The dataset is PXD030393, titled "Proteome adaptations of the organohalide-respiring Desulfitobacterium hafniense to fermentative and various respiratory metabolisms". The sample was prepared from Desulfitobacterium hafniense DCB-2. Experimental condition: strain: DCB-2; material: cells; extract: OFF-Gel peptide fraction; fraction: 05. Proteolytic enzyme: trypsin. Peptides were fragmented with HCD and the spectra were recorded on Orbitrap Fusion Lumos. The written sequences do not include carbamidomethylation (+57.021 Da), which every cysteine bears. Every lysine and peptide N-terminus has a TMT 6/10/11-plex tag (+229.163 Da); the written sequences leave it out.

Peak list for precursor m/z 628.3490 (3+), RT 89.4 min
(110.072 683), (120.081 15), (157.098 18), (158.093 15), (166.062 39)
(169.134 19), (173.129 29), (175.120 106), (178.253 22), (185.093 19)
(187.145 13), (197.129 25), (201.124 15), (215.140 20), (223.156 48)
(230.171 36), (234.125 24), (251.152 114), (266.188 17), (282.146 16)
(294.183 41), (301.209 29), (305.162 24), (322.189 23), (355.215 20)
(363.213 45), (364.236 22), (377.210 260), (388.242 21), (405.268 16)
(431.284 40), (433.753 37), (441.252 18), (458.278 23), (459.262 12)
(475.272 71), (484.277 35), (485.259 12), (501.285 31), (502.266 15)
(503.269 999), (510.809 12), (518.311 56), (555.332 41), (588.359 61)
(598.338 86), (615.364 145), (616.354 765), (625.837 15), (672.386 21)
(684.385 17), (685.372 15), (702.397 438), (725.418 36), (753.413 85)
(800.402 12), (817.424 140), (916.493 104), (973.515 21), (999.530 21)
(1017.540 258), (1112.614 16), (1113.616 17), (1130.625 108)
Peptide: ASDIHLTVDSPPVFR (99%)
Mods: only the fixed ones | Calculated mass: 1882.0152 Da | Matched intensity: 93% | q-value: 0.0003 | Species: Desulfitobacterium hafniense | Observed mass: 1882.025 Da | Residues whose order the peaks leave open: P12-V13
Ions assigned:
b3: 503.269
b4: 616.354
H immonium: 110.072
y6: 702.397
b5^2: 377.210
y9: 1017.540
y5: 615.364
y7: 817.424
internal IH: 251.152
y10: 1130.625
y1: 175.120
y8: 916.493
b4-H2O: 598.338
b5: 753.413
a3: 475.272
a4: 588.359
y4: 518.311
internal IH-CO: 223.156
internal PPV: 294.183
b6^2: 433.753
whole tag: 230.171
a5: 725.418
b7^2: 484.277
y4-NH3: 501.285
internal TV-CO: 173.129
b1: 301.209
internal PV: 197.129
y2-NH3: 305.162
y2: 322.189
internal IHL: 364.236
b2: 388.242
y9-H2O: 999.530
internal LT: 215.140
internal PV-CO: 169.134
internal SP: 185.093
internal PPVF: 441.252
internal SP-CO: 157.098
y6-H2O: 684.385
y10-H2O isotope: 1113.616
internal SPP: 282.146
y10-H2O: 1112.614
y1-NH3: 158.093
b10-H2O^2: 625.837
y6-NH3: 685.372
F immonium: 120.081
internal TV: 201.124
internal LT-CO: 187.145
y7-NH3: 800.402
b3-H2O: 485.259